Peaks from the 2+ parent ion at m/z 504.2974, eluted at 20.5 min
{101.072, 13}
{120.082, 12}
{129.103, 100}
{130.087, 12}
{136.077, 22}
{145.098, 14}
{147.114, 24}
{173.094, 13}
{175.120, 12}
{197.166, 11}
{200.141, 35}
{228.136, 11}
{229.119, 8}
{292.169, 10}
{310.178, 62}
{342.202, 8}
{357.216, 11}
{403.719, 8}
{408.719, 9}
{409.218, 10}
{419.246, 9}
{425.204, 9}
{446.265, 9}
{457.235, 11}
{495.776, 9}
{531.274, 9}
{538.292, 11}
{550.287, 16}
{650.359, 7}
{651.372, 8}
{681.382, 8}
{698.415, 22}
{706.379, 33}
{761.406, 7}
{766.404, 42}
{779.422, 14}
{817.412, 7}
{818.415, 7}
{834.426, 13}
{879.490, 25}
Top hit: KIDIIDYK - almost certain, 99%
Molecular formula: C47H78N10O14
Calculated mass: 1006.5699 Da
Precursor mass error: +10.3 ppm
Intensity explained: 58%
Backbone bonds with an ion: 7 of 7
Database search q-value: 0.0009
Protein match: Small ribosomal subunit protein bS18 (rpsR, A0A1M6D4E3)
Precursor neutral mass: 1006.580 Da
Peak assignments:
| m/z | ion |
|---|---|
| 129.103 | y1-H2O |
| 130.087 | y1-NH3 |
| 136.077 | imm. Y |
| 147.114 | y1 |
| 292.169 | y2-H2O |
| 310.178 | y2 |
| 342.202 | IDI internal |
| 357.216 | b3 |
| 425.204 | y3 |
| 457.235 | DIID internal |
| 495.776 | p-NH3^2 |
| 538.292 | y4 |
| 651.372 | y5 |
| 681.382 | b6-NH3 |
| 698.415 | b6 |
| 766.404 | y6 |
| 879.490 | y7 |

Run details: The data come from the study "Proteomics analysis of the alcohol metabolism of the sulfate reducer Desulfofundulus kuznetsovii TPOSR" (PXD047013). Biological source: Desulfofundulus sp. TPOSR. The sample: strain: TPOSR (DSM 110707); genome: GCF_011393055.1; material: cells; treatment: methanol (20 mM) as electron donor; time: mid-exponential phase. Proteins were digested with trypsin. Fragmentation: HCD; instrument: Orbitrap Exploris 480.